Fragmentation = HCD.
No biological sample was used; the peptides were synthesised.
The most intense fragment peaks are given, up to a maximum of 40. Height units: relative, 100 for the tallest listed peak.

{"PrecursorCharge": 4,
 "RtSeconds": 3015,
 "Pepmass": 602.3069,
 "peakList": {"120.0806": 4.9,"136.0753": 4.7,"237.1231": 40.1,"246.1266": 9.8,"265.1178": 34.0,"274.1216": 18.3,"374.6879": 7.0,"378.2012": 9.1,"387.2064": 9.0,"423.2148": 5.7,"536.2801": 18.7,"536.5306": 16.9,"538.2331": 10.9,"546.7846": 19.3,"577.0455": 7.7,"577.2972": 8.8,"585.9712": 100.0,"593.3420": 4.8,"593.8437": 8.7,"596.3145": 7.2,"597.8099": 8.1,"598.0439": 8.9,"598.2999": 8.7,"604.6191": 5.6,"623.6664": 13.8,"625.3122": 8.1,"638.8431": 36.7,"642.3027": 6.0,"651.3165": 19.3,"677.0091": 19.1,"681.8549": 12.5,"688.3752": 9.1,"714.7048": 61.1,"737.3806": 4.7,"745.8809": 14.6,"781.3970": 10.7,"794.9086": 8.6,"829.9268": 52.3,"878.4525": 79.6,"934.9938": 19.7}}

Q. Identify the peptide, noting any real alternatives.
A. TYIC(+57.02)LPPAQLYHWVEMRTK (0.99)

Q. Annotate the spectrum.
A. y9(2+) 625.3122 | y10(2+) +L 681.8549 | y11(2+) +Q 745.8809 | y12(2+) +A 781.3970 | y13(2+) +P 829.9268 | y14(2+) +P 878.4525 | y14(3+) 585.9712 | y15(2+) +L 934.9938 | y15(3+) 623.6664 | y16(3+) +C(+57.02) 677.0091 | y17(3+) +I 714.7048 | y17(4+) 536.2801 | y18(4+) +Y 577.0455 | b2 +TY 265.1178 | b3 +I 378.2012 | b4 +C(+57.02) 538.2331 | b5 +L 651.3165 | a2 237.1231 | precursor-H2O(4+) 597.8099 | internal IC(+57.02)-CO 246.1266 | internal IC(+57.02) 274.1216 | internal IC(+57.02)L 387.2064 | internal HWV 423.2148 | immonium Y 136.0753 | y17(4+) iso1 536.5306 | y18(4+) iso1 577.2972